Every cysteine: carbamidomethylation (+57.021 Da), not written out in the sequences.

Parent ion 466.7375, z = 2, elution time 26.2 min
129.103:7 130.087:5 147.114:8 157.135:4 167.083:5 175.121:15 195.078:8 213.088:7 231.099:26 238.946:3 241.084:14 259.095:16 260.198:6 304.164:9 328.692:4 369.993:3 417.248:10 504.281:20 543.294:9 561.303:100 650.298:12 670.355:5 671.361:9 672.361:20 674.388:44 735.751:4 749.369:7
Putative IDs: {"EELGSIER": "99%"}
Molecular formula: C38H65N11O16; Mass error: -0.7 ppm; Share of listed intensity explained: 70%; Bonds covered: 6 of 7; Measured neutral mass: 931.460 Da
Assignments:
129.103 7 unknown
130.087 5 unknown
147.114 8 unknown
157.135 4 unknown
167.083 5 unknown
175.121 15 y1
195.078 8 unknown
213.088 7 unknown
231.099 26 a2
238.946 3 unknown
241.084 14 b2-H2O
259.095 16 b2
260.198 6 unknown
304.164 9 y2
328.692 4 y6-H2O^2
369.993 3 unknown
417.248 10 y3
504.281 20 y4
543.294 9 y5-H2O
561.303 100 y5
650.298 12 unknown
670.355 5 unknown
671.361 9 unknown
672.361 20 unknown
674.388 44 y6
735.751 4 unknown
749.369 7 unknown

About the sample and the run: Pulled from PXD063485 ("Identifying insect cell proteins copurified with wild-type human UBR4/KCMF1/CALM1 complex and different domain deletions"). The sample was obtained from Trichoplusia ni. Sample details: strain: High Five cells; material: purified recombinant human UBR4/KCMF1/CALM1 complex with copurified insect proteins; extract: HisTrap affinity and size-exclusion purification. The digest was prepared with trypsin. Spectra were acquired by HCD fragmentation; the instrument was Orbitrap Exploris 480.